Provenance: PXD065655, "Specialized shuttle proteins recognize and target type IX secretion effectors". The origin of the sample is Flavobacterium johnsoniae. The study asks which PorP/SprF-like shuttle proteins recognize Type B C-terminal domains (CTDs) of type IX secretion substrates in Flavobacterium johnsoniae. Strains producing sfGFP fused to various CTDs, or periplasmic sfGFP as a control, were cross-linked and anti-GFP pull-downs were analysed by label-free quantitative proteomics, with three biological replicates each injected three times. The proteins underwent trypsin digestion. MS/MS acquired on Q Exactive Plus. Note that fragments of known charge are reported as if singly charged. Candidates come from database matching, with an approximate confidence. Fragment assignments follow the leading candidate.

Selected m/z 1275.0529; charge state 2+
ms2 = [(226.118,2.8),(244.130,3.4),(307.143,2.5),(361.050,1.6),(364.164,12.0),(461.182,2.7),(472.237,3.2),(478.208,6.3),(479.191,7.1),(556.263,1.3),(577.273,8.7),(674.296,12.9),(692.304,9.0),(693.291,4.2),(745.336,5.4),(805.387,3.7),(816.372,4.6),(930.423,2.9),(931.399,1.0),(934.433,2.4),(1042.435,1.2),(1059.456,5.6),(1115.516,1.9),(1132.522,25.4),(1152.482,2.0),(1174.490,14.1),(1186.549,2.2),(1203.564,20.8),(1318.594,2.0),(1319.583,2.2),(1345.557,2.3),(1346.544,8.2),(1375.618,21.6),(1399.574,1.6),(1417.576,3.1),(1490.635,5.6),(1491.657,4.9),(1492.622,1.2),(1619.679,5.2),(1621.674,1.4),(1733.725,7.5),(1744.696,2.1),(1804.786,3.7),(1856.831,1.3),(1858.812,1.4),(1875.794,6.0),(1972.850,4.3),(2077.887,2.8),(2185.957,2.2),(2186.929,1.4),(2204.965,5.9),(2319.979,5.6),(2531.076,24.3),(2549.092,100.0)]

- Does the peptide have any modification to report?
  Yes, it is modified: deamidation on N11 and carbamidomethylation on C23.

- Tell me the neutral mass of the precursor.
  M = (m/z − 1.00728) × 2 = 2548.091 Da.

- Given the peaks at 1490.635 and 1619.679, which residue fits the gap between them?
  The residue matching the gap of 129.044 is glutamate (E), residue mass 129.043.

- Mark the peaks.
  prec = 2549.092 | y10 = 1132.522 | y13 = 1375.618 | y11 = 1203.564 | b11 = 1174.490 | b6 = 674.296 | y3 = 364.164 | y6 = 692.304 | y5 = 577.273 | b13 = 1346.544 | y16 = 1733.725 | y4 = 478.208 | y18 = 1875.794 | y14 = 1490.635 | b10 = 1059.456 | b7 = 745.336 | y15 = 1619.679 | y14 isotope = 1491.657 | b8 = 816.372 | b19 = 1972.850 | y7 = 805.387 | y17 = 1804.786 | int. DK = 244.130 | b4 = 472.237 | b14 = 1417.576 | b9 = 930.423 | y20 = 2077.887 | y4-NH3 = 461.182 | y2 = 307.143 | y8 = 934.433 | b21 = 2185.957 | y12 isotope = 1319.583 | y11-NH3 = 1186.549 | b17 = 1744.696 | y12 = 1318.594 | y22-NH3++ = 1152.482 | y10-NH3 = 1115.516 | b14-H2O = 1399.574 | y18-NH3 = 1858.812 | b21 isotope = 2186.929 | int. PTEID = 556.263 | b10-NH3 = 1042.435

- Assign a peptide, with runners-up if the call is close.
  VEDKSDAANEN[Deamidated]GDAPTEIDVNGC[Carbamidomethyl]K (confidence 0.99)